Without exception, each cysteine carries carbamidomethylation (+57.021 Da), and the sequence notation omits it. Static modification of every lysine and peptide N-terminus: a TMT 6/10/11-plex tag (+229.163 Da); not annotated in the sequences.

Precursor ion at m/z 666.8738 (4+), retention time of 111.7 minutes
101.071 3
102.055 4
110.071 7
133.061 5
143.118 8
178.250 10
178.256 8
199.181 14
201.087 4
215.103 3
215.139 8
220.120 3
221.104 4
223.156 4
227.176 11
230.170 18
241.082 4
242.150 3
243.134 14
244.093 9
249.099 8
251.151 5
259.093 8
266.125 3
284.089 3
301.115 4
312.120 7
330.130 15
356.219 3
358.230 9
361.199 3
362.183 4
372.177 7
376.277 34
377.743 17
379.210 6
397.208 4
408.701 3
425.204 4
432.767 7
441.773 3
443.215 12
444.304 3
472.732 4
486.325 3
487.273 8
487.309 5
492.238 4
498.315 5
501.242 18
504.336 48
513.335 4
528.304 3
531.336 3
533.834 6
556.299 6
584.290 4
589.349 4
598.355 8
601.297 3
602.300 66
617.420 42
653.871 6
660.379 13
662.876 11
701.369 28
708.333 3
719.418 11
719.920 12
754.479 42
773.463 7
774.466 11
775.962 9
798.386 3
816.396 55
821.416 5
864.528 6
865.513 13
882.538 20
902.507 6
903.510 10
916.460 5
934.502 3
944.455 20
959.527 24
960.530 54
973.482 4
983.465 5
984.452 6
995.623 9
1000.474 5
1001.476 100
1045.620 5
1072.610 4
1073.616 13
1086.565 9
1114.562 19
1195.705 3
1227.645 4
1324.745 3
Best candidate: QEDVDQGILLEEAIQHLQK (99%)
Modifications: only the fixed ones; Elemental formula: C111[13C]8H196N28[15N]2O38; Calculated mass: 2663.4536 Da; Precursor mass error: +4.7 ppm; Matched intensity: 73%; Organism: Desulfitobacterium hafniense; Precursor neutral mass: 2663.466 Da; Order not fixed by the main ion series: none
Matched peaks: imm Q 101.071, imm E 102.055, imm H 110.071, int. IL-CO 199.181, int. EA 201.087, int. DV 215.103, int. LE-CO 215.139, int. HL-CO 223.156, int. IL 227.176, cleaved tag 230.170, int. EE-H2O 241.082, int. IQ 242.150, int. LE 243.134, int. DQ 244.093, int. HL 251.151, int. EE 259.093, int. QH 266.125, int. DQG 301.115, int. DVD 330.130, int. LLE 356.219, b1 358.230, int. LEE 372.177, y1 376.277, y4 2+ 377.743, int. IQH 379.210, y5 2+ 441.773, int. LEEA 443.215, y2-H2O 486.325, b2 487.273, y2-NH3 487.309, y6 2+ 498.315, y2 504.336, y7 2+ 533.834, b3-H2O 584.290, y8-H2O 2+ 589.349, y8 2+ 598.355, b3 602.300, y3 617.420, y9-H2O 2+ 653.871, y9 2+ 662.876, b4 701.369, y10 2+ 719.418, y10 2+ isotope 719.920, y4 754.479, y11 2+ 775.962, b5-H2O 798.386, b5 816.396, y5-NH3 865.513, y5 882.538, a6 916.460, b6 944.455, a7 973.482, b7-H2O 983.465, b7-NH3 984.452, y6 995.623, b7 1001.476, a8 1086.565, b8 1114.562, y8 1195.705, b9 1227.645, y9 1324.745

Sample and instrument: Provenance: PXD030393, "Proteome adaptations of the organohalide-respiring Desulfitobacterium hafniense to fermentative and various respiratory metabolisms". Source organism: Desulfitobacterium hafniense DCB-2. Recorded for this sample: strain: DCB-2; material: cells; extract: OFF-Gel peptide fraction; fraction: 01. Digestion protease: trypsin. These are HCD spectra acquired on Orbitrap Fusion Lumos.